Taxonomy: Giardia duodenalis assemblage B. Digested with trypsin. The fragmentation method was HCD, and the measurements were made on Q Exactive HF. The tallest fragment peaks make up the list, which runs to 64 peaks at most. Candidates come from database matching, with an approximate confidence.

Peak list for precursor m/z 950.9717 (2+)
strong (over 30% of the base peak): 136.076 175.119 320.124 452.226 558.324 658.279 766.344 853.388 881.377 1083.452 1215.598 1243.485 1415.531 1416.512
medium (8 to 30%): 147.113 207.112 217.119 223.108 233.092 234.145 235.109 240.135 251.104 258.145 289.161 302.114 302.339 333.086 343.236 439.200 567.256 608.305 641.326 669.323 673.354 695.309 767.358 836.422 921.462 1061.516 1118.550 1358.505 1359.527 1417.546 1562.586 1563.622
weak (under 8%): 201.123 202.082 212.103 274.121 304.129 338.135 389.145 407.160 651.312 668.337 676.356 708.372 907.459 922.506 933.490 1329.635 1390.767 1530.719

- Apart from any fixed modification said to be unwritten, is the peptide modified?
  Negative.

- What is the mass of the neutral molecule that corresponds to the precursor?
  1899.929 Da, obtained as 2 × (m/z − 1.00728).

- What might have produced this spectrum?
  1) LSGINSNPGPGAYDPNLSK - 99%

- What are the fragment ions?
  1215.598 is y12; 558.324 is y5; 136.076 is immonium Y; 1061.516 is y10; 673.354 is y6; 836.422 is y7; 234.145 is y2; 1118.550 is y11; 258.145 is b3; 217.119 is y2-17; 240.135 is b3-18; 147.113 is y1; 669.323 is b7-17; 608.305 is y12(2+); 201.123 is b2; 1530.719 is y15; 668.337 is b7-18; 407.160 is internal-GAYD; 212.103 is internal-GPG; 907.459 is y8; 1329.635 is y13
Likely interfering peptide: YSSFGDC[Carbamidomethyl]MADAQDYNR [z=2] - 175.119 is y1; 251.104 is b2; 289.161 is y2; 338.135 is b3; 452.226 is y3; 567.256 is y4; 695.309 is y5; 766.344 is y6; 881.377 is y7; 1083.452 is y9; 1243.485 is y10; 1358.505 is y11; 1415.531 is y12